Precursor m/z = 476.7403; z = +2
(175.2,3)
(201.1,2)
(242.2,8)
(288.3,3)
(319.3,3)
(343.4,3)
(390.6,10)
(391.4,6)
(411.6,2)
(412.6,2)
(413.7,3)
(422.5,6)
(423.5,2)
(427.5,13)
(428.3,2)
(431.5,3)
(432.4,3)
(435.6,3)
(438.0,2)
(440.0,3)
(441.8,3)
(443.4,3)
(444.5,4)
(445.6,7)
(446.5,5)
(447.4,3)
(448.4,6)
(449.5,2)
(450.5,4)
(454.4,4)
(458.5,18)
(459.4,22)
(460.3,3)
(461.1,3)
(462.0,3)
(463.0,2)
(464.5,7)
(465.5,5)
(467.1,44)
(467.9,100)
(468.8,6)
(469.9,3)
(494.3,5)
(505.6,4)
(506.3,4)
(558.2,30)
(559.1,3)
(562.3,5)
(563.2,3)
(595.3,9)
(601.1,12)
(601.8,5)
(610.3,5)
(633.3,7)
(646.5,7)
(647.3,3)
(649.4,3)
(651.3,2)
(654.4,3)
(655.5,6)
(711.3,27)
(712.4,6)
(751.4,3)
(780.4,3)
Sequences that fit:
1) LQTGYAGDK (0.85)
Chemical formula: C41H65N11O15
Calculated monoisotopic mass: 951.4662 Da
Precursor mass error: -0.1 ppm
Bonds covered: 3 of 8
Fragment assignments: {"prec-H2O++": 467.9, "y7": 711.3, "b2": 242.2, "y7 isotope": 712.4, "y6": 610.3, "y3": 319.3}

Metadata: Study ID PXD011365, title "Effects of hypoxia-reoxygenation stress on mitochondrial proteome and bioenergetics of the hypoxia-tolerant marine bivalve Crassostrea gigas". The sample material stems from Magallana gigas. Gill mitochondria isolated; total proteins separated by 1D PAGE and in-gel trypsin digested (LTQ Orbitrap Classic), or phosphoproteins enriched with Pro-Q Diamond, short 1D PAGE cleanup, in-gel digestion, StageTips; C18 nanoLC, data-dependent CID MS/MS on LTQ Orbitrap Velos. Recorded for this sample: material: gill mitochondria; extract: phosphoprotein-enriched mitochondrial proteins. For digestion, trypsin was used. Fragments were measured at unit resolution, so match them within 0.5 m/z.